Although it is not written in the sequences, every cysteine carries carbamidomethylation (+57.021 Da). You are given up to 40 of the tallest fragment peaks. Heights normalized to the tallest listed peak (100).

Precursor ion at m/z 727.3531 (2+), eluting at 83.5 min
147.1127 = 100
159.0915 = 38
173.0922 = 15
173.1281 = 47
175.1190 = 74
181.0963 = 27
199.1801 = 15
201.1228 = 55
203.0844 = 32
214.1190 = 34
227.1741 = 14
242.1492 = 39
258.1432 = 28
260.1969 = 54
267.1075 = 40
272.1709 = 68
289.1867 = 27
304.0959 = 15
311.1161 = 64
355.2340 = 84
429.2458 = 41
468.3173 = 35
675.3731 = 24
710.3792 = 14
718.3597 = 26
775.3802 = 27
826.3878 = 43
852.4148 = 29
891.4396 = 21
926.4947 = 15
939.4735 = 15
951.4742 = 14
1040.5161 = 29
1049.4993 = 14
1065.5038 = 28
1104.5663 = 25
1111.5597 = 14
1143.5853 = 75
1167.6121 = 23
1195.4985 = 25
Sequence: (ac)-MHPQSLAEEEIK
Confidence: good, 90%
Modifications: acetylation on the N-terminus
Molecular formula: C62H100N16O22S
Theoretical neutral mass: 1452.6919 Da
Share of listed intensity explained: 23%
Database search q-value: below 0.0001
Residues the ladder does not order: M1-H2, P3-L6, A7-E10
Annotation: 147.11 is y1, 1143.59 is y10, 311.12 is b2, 260.20 is y2, 718.36 is y6

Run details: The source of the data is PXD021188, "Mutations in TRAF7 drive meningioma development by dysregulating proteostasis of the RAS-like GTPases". Material from Homo sapiens was analysed. Sample details: material: primary meningeal cells; extract: tryptic digest, total proteome. The enzyme used for digestion was trypsin. Analysis was carried out on Q Exactive HF.